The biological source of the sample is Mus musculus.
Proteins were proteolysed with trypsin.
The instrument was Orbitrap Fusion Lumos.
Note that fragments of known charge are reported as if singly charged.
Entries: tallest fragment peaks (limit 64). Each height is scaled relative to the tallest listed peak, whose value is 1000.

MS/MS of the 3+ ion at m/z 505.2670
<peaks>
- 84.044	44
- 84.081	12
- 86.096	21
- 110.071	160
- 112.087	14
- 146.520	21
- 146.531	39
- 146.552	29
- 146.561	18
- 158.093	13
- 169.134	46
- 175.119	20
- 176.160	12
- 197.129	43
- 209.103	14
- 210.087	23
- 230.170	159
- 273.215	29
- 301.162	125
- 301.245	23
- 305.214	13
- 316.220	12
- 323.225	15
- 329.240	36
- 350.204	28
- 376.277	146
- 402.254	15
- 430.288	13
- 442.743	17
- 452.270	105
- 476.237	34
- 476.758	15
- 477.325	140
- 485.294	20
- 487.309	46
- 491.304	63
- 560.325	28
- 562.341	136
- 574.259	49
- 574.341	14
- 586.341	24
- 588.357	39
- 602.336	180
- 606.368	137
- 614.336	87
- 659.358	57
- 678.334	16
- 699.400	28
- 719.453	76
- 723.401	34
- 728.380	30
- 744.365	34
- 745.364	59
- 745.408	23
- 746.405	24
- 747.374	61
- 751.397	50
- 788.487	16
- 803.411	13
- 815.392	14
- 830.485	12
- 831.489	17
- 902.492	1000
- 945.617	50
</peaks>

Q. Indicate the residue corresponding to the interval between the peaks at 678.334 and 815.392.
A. The observed gap, 137.058, agrees with the residue mass of histidine (H), 137.059.

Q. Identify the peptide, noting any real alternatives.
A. (tmt)-ATM(ox)EHHADK(tmt)
Chance of being right: 99%

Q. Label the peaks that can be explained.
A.
376.277  y1
491.304  y2
562.341  y3
699.400  y4
350.204  y4++
402.254  b2
678.334  b4
815.392  b5
485.294  b3-CH4SO
614.336  b4-CH4SO
751.397  b5-CH4SO
273.215  a1
84.044  imm. E-H2O
110.071  imm. H
230.170  tag ion

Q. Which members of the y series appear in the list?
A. y1, y2, y3 and y4.

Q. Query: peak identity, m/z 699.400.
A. At m/z 699.400 the ion is y4, which denotes the last 4 residues (HADK), charge 1+.

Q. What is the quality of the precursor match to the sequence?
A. A theoretical m/z of 505.2660 puts the error at +2.1 ppm.